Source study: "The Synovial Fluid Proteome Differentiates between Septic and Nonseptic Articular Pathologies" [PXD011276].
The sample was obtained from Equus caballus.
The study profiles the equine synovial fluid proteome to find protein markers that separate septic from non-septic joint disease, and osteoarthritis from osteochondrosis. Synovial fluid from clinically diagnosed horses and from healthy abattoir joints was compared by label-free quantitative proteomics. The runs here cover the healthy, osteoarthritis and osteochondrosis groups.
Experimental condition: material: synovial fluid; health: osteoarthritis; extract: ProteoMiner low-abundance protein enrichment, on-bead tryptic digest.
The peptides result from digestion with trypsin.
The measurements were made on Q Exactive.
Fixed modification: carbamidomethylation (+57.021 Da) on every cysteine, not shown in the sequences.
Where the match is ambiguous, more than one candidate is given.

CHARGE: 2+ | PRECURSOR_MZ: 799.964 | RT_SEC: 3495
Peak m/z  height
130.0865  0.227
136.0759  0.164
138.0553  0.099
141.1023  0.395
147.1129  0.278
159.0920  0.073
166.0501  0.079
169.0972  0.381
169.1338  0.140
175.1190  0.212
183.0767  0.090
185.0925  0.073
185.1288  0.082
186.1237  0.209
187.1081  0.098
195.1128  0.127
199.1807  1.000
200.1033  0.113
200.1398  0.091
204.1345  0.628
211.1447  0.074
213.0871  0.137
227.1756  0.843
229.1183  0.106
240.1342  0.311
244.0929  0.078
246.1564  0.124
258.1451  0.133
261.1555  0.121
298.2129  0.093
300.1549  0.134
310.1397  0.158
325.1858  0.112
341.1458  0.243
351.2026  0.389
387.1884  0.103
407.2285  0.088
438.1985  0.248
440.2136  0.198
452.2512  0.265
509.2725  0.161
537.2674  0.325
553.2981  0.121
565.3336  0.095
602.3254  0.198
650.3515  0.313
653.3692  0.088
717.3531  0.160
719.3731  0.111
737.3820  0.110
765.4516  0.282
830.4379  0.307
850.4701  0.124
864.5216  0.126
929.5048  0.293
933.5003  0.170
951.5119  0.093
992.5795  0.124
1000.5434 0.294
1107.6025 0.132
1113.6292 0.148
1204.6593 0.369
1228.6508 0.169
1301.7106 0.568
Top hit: IIAPPDQVISLTFGK
Assignment confidence: very high
Modified residues: none; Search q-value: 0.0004; Source protein: Procollagen C-endopeptidase enhancer (PCOLCE, F6WZ69); Organism: Equus caballus; Residues the ladder does not order: I9-S10
Assigned peaks: 130.09 = y1-NH3; 141.10 = int(AP-CO); 147.11 = y1; 169.10 = int(AP); 185.09 = int(PD-CO); 185.13 = int(IA); 186.12 = y2-H2O; 187.11 = y2-NH3; 195.11 = int(PP); 199.18 = a2; 204.13 = y2; 213.09 = int(PD); 227.18 = b2; 244.09 = int(DQ); 298.21 = b3; 310.14 = int(PPD); 341.15 = int(PDQ); 351.20 = y3; 438.20 = int(PPDQ); 440.21 = int(PDQV); 452.25 = y4; 537.27 = int(PPDQV); 553.30 = int(PDQVI); 565.33 = y5; 650.35 = int(PPDQVI); 765.45 = y7; 864.52 = y8; 992.58 = y9; 1107.60 = y10; 1204.66 = y11; 1301.71 = y12